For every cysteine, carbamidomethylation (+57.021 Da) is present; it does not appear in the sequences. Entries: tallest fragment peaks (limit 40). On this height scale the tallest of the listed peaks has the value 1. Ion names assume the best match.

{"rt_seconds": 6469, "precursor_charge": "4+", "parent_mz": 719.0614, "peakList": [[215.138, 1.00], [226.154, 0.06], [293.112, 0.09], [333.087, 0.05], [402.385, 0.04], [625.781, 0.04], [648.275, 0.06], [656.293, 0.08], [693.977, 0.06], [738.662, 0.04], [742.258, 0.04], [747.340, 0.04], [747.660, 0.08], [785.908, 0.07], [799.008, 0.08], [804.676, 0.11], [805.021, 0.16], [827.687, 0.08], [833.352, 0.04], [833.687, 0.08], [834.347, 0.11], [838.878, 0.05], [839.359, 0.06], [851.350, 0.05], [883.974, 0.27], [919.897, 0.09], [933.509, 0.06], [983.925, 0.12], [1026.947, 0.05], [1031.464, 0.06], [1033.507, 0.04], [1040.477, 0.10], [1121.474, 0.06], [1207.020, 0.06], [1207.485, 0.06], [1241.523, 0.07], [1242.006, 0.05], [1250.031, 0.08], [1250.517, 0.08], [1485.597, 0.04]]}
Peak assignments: 215.14 is y2 +PV | 226.15 is b2 +KP | 648.28 is b5 +DFC | 919.90 is b15^2 | 983.93 is b16^2 +Q | 656.29 is b16^3 | 1040.48 is b17^2 +L | 693.98 is b17^3 | 747.34 is b18^3 +C | 804.68 is b20^3 +GD | 1250.03 is b21^2 +S | 833.69 is b21^3 | 1031.46 is b17-18^2 | 1241.52 is b21-17^2 | 333.09 is int(CGD)
Proposed sequence: KPDFCPLQCPAHSHYQLCGDSCPV 85%
PTMs: only the fixed ones
Intensity explained: 53%
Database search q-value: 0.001

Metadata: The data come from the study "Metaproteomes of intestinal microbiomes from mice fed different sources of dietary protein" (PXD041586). Sample details: strain: C57BL/6J; material: feces; treatment: 20% casein protein diet. Proteins were cut into peptides with trypsin. The spectra come from Q Exactive HF, and fragmentation was by HCD.